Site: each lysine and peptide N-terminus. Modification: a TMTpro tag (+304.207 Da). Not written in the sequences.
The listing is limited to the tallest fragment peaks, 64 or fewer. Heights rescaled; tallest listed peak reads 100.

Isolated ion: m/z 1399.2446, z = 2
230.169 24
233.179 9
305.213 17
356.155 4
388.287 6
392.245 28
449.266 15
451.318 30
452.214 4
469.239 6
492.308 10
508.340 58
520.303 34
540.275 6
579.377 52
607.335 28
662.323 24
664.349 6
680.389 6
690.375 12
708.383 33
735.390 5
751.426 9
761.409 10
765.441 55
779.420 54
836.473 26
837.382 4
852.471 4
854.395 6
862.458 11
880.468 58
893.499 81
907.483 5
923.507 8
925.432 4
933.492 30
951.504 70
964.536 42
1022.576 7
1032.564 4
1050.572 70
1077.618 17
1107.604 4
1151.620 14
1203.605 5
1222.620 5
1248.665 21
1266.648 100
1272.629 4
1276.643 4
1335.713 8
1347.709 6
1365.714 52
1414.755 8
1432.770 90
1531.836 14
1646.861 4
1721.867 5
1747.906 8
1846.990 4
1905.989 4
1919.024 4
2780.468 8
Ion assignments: {"y1 +K": 451.318, "y2 +G": 508.340, "y3 +A": 579.377, "y5 +GE": 765.441, "y6 +A": 836.473, "y7 +G": 893.499, "y8 +A": 964.536, "y9 +L": 1077.618, "y12 +SGN": 1335.713, "y13 +P": 1432.770, "y14 +V": 1531.836, "y15 +D": 1646.861, "y16 +T": 1747.906, "y17 +V": 1846.990, "b1 +S": 392.245, "b2 +G": 449.266, "b3 +A": 520.303, "b4 +S": 607.335, "b5 +T": 708.383, "b6 +A": 779.420, "b7 +T": 880.468, "b8 +A": 951.504, "b9 +V": 1050.572, "b10 +T": 1151.620, "b11 +D": 1266.648, "b12 +V": 1365.714, "y13-H2O": 1414.755, "b5-H2O": 690.375, "b6-H2O": 761.409, "b7-H2O": 862.458, "b8-H2O": 933.492, "b9-H2O": 1032.564, "b12-H2O": 1347.709, "a3": 492.308, "a5": 680.389, "a6": 751.426, "a7": 852.471, "a8": 923.507, "a9": 1022.576, "int. PSGN": 356.155, "int. PSGNL": 469.239, "int. PSGNLA": 540.275, "tag ion": 305.213}
Interpretation: SGASTATAVTDVPSGNLAGAGEAGK, 0.99
Chemical formula: C105[13C]14H199N29[15N]4O43 | Matched intensity: 88% | Bonds covered: 21 of 24 | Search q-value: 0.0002 | Source protein: Coronin-1B (Coro1b, Q9WUM3) | Protein's organism: Mus musculus | Measured neutral mass: 2796.475 Da | Order taken from the database: S14-N16, G21-E22

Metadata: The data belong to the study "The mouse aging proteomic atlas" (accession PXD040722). The sample analysed here came from Mus musculus. Proteomic atlas of aging across eight mouse tissues (aorta, brain, heart, kidney, liver, lung, gastrocnemius muscle, abdominal skin) from male mice aged 6, 15, 24 and 30 months, with 4 biological replicates per age. Whole-tissue lysates and, for five tissues, a low-soluble protein-enriched fraction were analysed with TMT16plex labelling, so each multiplexed run combines all ages. The sample: strain: C57BL/6J; genotype: wild type; mixed in run: ages 6, 15, 24 and 30 months. Protease for the digest: trypsin. Mass spectrometer: Orbitrap Fusion Lumos.